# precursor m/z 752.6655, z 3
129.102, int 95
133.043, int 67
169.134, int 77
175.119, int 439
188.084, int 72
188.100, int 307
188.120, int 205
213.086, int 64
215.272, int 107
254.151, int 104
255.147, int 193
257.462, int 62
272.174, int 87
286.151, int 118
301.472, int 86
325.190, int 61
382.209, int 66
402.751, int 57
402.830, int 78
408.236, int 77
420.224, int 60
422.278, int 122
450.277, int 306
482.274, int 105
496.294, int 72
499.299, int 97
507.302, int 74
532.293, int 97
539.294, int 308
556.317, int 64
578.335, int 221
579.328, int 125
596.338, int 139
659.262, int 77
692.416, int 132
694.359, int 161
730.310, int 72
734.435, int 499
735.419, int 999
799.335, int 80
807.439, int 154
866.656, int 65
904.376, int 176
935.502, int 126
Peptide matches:
1. EREEDASSC(cam)QEQLDEFRK	0.99
Modifications: carbamidomethylation on C9
Formula: C90H142N28O38S
Calculated monoisotopic mass: 2254.9761 Da
Mass error: -0.6 ppm
Backbone bonds with an ion: 9 of 17
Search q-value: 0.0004
Observed mass: 2254.975 Da
Order not shown by the fragments: E1-R2, E3-D5, C9-E11, F16-K18
Annotation: y3 at 450.277; y4 at 579.328; y5 at 694.359; y6 at 807.439; y7 at 935.502; b2 at 286.151; b5 at 659.262; b6 at 730.310; b8 at 904.376; y1-H2O at 129.102; b7-H2O at 799.335; Imm-C(cam) at 133.043

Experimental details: Derived from Sus scrofa domesticus. The protease here was trypsin. Which instrument and fragmentation? Q Exactive HF and HCD.